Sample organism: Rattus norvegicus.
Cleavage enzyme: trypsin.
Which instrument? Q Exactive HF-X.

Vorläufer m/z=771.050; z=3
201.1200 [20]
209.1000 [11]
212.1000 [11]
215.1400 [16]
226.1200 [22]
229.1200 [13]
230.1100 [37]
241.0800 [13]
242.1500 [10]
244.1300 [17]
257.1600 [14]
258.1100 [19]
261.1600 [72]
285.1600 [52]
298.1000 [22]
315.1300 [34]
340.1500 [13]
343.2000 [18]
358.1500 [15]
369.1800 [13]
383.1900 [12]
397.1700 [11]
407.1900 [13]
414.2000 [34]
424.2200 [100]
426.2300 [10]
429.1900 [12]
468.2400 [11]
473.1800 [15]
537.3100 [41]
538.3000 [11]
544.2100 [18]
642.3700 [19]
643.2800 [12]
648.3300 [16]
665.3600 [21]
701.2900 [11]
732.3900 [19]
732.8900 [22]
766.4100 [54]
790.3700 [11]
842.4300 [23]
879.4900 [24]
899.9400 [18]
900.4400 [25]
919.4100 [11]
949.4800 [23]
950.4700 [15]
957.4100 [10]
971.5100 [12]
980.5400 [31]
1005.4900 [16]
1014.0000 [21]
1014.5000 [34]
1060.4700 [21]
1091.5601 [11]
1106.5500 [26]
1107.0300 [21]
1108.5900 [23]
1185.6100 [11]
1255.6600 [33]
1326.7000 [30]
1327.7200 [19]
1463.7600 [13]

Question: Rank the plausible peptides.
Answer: VGQEVDGYHAFQTLTQIYNK (secure)

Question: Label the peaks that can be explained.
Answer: {"y2": 261.1600, "y3": 424.2200, "y4": 537.3100, "y5": 665.3600, "y6": 766.4100, "y7": 879.4900, "y8": 980.5400, "y9": 1108.5900, "y10": 1255.6600, "y11": 1326.7000, "y12": 1463.7600, "y12++": 732.3900, "y14++": 842.4300, "y15++": 899.9400, "y16++": 949.4800, "y17++": 1014.0000, "y19++": 1106.5500, "b3": 285.1600, "b4": 414.2000, "y2-NH3": 244.1300, "y3-NH3": 407.1900, "y5-NH3": 648.3300, "y9-NH3": 1091.5601, "y17-NH3++": 1005.4900, "b4-NH3": 397.1700, "a3": 257.1600, "int TL": 215.1400, "int EV": 229.1200, "int QI": 242.1500, "int QE": 258.1100, "int GQE": 315.1300, "int QTL": 343.2000, "int GYH": 358.1500, "int GYHA": 429.1900, "int DGYH": 473.1800, "y12++ isotope": 732.8900, "y15++ isotope": 900.4400, "y17++ isotope": 1014.5000}

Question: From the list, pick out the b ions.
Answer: b3 and b4.

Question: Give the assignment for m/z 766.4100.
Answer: Peak m/z 766.4100 -> y6: the last 6 residues (TQIYNK), charge 1+.

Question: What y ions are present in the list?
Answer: y2, y3, y4, y5, y6, y7, y8, y9, y10, y11, y12, y14, y15, y16, y17 and y19.

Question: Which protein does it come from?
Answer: UDP-glucose:glycoprotein glucosyltransferase 1 (Uggt1, Q9JLA3), residues 558 to 577 (not unique: other genes encoding it, 1).